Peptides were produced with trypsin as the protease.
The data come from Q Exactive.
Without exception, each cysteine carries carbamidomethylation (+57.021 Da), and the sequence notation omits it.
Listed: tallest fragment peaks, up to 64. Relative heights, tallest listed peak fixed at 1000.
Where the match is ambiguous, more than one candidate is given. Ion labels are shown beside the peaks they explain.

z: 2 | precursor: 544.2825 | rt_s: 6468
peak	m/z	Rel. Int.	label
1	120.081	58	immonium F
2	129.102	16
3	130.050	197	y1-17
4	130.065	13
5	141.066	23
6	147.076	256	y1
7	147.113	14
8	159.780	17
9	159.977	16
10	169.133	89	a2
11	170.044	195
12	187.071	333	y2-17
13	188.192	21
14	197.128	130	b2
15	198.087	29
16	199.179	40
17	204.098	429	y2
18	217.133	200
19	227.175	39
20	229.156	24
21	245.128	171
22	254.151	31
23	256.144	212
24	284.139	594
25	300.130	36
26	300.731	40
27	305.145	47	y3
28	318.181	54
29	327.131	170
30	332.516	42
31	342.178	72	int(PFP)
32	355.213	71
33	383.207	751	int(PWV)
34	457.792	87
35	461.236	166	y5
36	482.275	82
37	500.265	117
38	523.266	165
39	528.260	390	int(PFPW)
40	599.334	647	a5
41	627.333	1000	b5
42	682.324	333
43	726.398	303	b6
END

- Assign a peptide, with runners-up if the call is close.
  1. VPFPWVGTGQ 0.99

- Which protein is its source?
  Olfactomedin-like protein 3 (OLFML3, Q9NRN5), residues 203 to 212.

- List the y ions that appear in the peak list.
  y1, y2, y3 and y5.